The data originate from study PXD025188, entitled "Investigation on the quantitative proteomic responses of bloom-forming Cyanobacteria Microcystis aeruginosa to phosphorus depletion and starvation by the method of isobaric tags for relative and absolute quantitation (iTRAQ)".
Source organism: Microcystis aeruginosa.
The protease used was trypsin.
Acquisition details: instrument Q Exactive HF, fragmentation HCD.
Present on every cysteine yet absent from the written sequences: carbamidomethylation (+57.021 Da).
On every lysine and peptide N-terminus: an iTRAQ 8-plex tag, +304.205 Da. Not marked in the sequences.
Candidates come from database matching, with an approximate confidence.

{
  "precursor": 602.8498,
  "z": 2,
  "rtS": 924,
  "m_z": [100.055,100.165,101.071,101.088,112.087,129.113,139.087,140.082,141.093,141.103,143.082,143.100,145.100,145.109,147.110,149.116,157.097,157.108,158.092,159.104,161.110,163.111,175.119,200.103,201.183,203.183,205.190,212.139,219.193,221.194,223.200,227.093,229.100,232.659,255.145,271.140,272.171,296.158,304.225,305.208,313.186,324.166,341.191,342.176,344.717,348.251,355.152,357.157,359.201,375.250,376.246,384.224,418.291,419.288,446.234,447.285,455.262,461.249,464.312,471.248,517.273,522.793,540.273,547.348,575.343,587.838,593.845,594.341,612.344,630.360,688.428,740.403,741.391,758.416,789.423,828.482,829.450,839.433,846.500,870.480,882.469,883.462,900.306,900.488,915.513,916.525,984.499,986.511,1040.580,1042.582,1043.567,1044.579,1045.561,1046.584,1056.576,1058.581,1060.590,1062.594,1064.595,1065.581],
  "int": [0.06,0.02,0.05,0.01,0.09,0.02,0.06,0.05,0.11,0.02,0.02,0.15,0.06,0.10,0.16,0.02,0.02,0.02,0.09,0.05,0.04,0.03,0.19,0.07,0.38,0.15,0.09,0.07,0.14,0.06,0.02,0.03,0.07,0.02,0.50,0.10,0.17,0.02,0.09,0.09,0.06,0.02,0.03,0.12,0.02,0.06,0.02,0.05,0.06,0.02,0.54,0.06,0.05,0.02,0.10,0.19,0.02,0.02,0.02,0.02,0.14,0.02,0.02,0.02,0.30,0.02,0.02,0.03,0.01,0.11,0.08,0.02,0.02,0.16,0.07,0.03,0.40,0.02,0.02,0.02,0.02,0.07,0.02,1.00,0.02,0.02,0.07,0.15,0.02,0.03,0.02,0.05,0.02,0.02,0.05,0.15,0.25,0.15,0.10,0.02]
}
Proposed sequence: AAQIASSPR
Est. probability: 0.99
PTMs: only the fixed ones; Theoretical neutral mass: 1203.6878 Da; Precursor mass error: -2.3 ppm; Share of listed intensity explained: 43%; Protein: Photosystem I iron-sulfur center (psaC, B0JJ37); Residues: 36-44; Order taken from the database: none
Peak identities:
| m/z | ion |
|---|---|
| 175.12 | y1 |
| 272.17 | y2 |
| 359.20 | y3 |
| 446.23 | y4 |
| 517.27 | y5 |
| 630.36 | y6 |
| 758.42 | y7 |
| 829.45 | y8 |
| 376.25 | b1 |
| 447.29 | b2 |
| 575.34 | b3 |
| 688.43 | b4 |
| 846.50 | b6 |
| 157.11 | y1-18 |
| 158.09 | y1-17 |
| 255.15 | y2-17 |
| 341.19 | y3-18 |
| 342.18 | y3-17 |
| 612.34 | y6-18 |
| 740.40 | y7-18 |
| 741.39 | y7-17 |
| 828.48 | b6-18 |
| 915.51 | b7-18 |
| 348.25 | a1 |
| 419.29 | a2 |
| 547.35 | a3 |
| 593.85 | precursor-18^2 |
| 594.34 | precursor-17^2 |
| 313.19 | internal-AQI |
| 384.22 | internal-AQIA |
| 101.07 | immonium Q |
| 112.09 | immonium R-17 |
| 129.11 | immonium R |